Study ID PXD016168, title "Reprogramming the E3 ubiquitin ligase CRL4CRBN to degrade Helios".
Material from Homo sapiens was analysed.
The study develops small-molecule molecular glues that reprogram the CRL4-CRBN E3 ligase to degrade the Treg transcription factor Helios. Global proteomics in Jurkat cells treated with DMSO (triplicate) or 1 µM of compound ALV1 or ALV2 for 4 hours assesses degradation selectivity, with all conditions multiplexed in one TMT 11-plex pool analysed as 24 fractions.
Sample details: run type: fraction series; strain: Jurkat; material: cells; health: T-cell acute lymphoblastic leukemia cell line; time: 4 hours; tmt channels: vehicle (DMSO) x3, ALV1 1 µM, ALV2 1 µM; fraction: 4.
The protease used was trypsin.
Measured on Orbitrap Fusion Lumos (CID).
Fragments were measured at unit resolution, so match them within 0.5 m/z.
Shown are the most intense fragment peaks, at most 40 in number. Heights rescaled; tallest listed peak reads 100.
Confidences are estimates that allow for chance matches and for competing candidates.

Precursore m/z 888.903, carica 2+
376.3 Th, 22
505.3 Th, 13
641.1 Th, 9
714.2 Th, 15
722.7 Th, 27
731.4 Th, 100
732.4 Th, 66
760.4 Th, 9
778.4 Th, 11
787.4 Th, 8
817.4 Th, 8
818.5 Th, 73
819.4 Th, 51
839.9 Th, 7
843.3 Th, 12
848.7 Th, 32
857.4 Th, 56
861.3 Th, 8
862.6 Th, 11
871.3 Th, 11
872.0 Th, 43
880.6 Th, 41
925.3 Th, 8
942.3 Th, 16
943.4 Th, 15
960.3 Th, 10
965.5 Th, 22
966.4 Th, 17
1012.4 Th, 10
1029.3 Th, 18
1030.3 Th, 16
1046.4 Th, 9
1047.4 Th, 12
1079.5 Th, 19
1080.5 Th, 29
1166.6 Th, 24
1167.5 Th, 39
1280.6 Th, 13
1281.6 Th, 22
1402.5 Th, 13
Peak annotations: {"376.3": "y1", "505.3": "y2", "641.1": "y9++", "731.4": "y4", "787.4": "y11++", "818.5": "y5", "942.3": "b8-NH3", "965.5": "y6", "966.4": "y6 iso1", "1029.3": "b9-NH3", "1046.4": "b9", "1079.5": "y7", "1166.6": "y8", "1280.6": "y9"}
Best match: FGEYNSNM(+15.99)SPEEK(+229.16) (prob. 99%)
Modifications: oxidation on M8 and a TMT 6/10/11-plex tag on K13; Chemical formula: C73[13C]4H114N17[15N]O28S; Explained intensity: 38%; Cleavages seen: 9 of 12; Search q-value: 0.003; Taxon: Homo sapiens; Observed mass: 1775.791 Da